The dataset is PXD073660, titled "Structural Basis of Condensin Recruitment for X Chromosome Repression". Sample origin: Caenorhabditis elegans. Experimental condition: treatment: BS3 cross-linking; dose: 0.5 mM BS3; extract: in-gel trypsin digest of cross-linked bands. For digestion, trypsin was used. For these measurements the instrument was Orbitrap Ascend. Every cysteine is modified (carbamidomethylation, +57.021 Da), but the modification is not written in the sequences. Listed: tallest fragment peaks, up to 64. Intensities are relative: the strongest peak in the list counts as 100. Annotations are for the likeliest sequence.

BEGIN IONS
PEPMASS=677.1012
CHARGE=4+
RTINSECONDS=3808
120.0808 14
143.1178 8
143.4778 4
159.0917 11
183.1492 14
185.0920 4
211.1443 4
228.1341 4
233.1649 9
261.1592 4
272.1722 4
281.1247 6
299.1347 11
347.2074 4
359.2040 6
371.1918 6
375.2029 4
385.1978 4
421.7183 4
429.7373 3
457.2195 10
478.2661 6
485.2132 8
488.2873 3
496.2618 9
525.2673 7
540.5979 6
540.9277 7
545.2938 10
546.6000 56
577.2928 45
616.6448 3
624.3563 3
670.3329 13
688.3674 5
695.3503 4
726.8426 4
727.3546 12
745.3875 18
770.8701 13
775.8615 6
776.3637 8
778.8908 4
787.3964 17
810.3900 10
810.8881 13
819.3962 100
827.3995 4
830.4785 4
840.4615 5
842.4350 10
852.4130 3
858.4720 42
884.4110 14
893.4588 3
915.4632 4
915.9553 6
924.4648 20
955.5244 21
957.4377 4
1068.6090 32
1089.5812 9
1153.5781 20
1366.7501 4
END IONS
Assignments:
- 272.1722: y(2)
- 359.2040: y(3)
- 496.2618: y(4)
- 624.3563: y(5)
- 842.4350: y(7)
- 421.7183: y(7)++
- 1153.5781: y(10)
- 577.2928: y(10)++
- 385.1978: y(10)+++
- 670.3329: y(11)++
- 727.3546: y(12)++
- 770.8701: y(13)++
- 819.3962: y(14)++
- 546.6000: y(14)+++
- 924.4648: y(16)++
- 616.6448: y(16)+++
- 228.1341: b(3)
- 375.2029: b(4)
- 488.2873: b(5)
- 745.3875: b(7)
- 858.4720: b(8)
- 955.5244: b(9)
- 1068.6090: b(10)
- 893.4588: y(8)-CH4SO
- 1089.5812: y(10)-CH4SO
- 545.2938: y(10)-CH4SO++
- 695.3503: y(12)-CH4SO++
- 787.3964: y(14)-CH4SO++
- 810.3900: y(14)-H2O++
- 810.8881: y(14)-NH3++
- 915.4632: y(16)-H2O++
- 915.9553: y(16)-NH3++
- 840.4615: b(8)-H2O
- 143.1178: a(2)
- 347.2074: a(4)
- 830.4785: a(8)
- 183.1492: internal IP-CO
- 185.0920: internal PS
- 211.1443: internal IP
- 233.1649: internal FL-CO
- 261.1592: internal FL
- 281.1247: internal PSN-H2O
- 299.1347: internal PSN
- 371.1918: internal LQE
- 485.2132: internal PSNW
- 120.0808: imm(F)
- 159.0917: imm(W)
Interpretation: GLGFLQEIPIPSNWPVDAM[+15.9949]KHSPR, probability 0.99
Formula: C123H189N33O34S
Error: -1.4 ppm
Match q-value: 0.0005
Protein's organism: Caenorhabditis elegans
Order taken from the database: G1-G3, Q6-E7, P15-D17, A18-M19, P23-R24